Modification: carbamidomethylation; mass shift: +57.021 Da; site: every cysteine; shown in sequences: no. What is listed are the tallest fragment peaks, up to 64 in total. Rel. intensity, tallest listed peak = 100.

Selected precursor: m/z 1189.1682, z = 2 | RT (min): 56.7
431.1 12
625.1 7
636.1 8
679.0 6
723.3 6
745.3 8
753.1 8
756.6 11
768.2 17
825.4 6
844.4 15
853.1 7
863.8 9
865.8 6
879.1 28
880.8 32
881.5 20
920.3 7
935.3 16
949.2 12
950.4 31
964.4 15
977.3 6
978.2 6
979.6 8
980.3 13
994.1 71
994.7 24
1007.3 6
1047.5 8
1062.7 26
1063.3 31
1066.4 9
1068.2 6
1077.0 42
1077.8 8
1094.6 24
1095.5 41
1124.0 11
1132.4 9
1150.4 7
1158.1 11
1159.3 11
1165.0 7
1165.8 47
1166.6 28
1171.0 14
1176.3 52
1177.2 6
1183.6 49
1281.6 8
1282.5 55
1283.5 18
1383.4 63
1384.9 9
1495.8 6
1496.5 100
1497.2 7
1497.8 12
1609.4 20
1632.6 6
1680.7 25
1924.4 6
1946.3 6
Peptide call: IQQIDVAILTVPLEVAQDAANR
Estimated probability: 0.99
Calculated mass: 2376.3013 Da | Error: +8.7 ppm | Explained intensity: 45% | Backbone bonds with an ion: 10 of 21 | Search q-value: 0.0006 | Source protein: Redox-sensing transcriptional repressor Rex (rex, A0A2T5I8B5) | Protein positions: 143-164 | Protein's organism: Trichococcus patagoniensis | Precursor neutral mass: 2376.322 Da | Order not shown by the fragments: Q2-V6, P12-E14, A16-D18, A19-R22
Ion assignments: 431.1: y4, 745.3: y7, 844.4: y8, 1183.6: y11, 1282.5: y12, 1383.4: y13, 1496.5: y14, 1609.4: y15, 1680.7: y16, 1132.4: y21++, 768.2: b7, 994.1: b9, 1095.5: b10, 1632.6: b15, 679.0: b6-H2O, 977.3: b9-NH3, 881.5: b8 or y17-H2O++, 1283.5: y12 M+1

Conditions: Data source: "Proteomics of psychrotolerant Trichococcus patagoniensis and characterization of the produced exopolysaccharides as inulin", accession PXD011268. This sample is of Trichococcus patagoniensis origin. Experimental condition: strain: DSM 18806T; material: cells; treatment: growth at 0 °C; extract: French press lysate, in-gel tryptic digest; fraction: gel slice d. Protein digestion was performed with trypsin. Which instrument and fragmentation? LTQ Orbitrap and CID. Fragments were measured at unit resolution, so match them within 0.5 m/z.